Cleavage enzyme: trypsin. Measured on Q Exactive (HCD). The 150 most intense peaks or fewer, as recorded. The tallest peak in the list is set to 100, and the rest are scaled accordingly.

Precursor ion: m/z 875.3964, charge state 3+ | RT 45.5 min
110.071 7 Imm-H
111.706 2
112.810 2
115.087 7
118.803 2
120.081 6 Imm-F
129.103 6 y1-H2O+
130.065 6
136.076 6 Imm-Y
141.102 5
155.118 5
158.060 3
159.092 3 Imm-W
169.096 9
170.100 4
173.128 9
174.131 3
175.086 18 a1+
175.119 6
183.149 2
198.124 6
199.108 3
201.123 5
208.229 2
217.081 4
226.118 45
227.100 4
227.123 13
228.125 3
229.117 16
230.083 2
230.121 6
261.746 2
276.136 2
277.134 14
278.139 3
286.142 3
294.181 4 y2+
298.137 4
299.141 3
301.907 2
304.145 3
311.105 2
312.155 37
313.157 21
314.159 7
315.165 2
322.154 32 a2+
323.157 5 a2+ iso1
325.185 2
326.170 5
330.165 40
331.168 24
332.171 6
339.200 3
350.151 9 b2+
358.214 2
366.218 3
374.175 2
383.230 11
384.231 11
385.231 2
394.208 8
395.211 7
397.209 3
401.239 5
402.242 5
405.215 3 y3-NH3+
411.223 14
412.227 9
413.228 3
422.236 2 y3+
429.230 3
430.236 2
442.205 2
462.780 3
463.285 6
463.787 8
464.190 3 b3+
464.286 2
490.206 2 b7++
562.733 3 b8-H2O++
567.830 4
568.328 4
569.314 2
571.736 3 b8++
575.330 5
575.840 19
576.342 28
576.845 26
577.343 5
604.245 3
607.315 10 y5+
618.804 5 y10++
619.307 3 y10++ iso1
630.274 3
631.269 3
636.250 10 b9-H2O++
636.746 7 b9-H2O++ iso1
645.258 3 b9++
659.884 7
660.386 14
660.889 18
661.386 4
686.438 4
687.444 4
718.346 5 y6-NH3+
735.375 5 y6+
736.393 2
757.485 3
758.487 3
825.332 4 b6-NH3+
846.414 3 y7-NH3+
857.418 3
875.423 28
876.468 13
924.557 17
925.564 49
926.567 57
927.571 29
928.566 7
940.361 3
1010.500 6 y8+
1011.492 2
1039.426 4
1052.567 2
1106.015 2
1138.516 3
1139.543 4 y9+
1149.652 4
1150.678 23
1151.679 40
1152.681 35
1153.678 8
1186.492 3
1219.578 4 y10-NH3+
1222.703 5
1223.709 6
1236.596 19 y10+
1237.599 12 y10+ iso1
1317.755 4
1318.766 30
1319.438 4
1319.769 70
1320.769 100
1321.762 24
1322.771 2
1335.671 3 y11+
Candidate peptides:
1. W(ox)FNTNYHYM(ox)VPEFQQGQQFK (confidence 75%)